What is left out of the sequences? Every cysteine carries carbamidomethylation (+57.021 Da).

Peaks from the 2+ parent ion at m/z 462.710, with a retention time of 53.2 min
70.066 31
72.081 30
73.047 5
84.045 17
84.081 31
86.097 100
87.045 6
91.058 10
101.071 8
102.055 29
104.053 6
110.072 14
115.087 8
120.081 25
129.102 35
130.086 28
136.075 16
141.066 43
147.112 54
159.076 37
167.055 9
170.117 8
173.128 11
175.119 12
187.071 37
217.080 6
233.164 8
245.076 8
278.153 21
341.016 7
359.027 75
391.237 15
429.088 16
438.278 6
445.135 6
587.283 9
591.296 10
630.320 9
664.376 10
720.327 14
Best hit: ADEW(+31.99)LMK
How sure: 0.90
Molecular formula: C40H61N9O14S
Calculated monoisotopic mass: 923.4059 Da
Share of listed intensity explained: 52%
Cleavages seen: 4 of 6
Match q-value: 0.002
Precursor neutral mass: 923.405 Da
Peaks accounted for:
70.066 31 unassigned
72.081 30 unassigned
73.047 5 unassigned
84.045 17 imm(E-H2O)
84.081 31 imm(K-NH3)
86.097 100 imm(L/I)
87.045 6 unassigned
91.058 10 unassigned
101.071 8 unassigned
102.055 29 imm(E)
104.053 6 imm(M)
110.072 14 unassigned
115.087 8 unassigned
120.081 25 unassigned
129.102 35 y1-H2O
130.086 28 y1-NH3
136.075 16 unassigned
141.066 43 unassigned
147.112 54 y1
159.076 37 a2
167.055 9 unassigned
170.117 8 unassigned
173.128 11 unassigned
175.119 12 unassigned
187.071 37 b2
217.080 6 unassigned
233.164 8 unassigned
245.076 8 unassigned
278.153 21 y2
341.016 7 unassigned
359.027 75 unassigned
391.237 15 y3
429.088 16 unassigned
438.278 6 unassigned
445.135 6 unassigned
587.283 9 unassigned
591.296 10 y4-H2O
630.320 9 unassigned
664.376 10 unassigned
720.327 14 y5-H2O

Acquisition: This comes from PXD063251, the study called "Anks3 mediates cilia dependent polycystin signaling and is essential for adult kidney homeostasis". The biological source of the sample is Mus musculus. Conditions of this sample: strain: Pkd1 flox/flox; Pax8rtTA; TetOCre; material: primary kidney cell culture; extract: anti-Anks3 immunoprecipitate, 75 kDa gel band. Digestion was done with trypsin. Data acquired on Q Exactive Plus.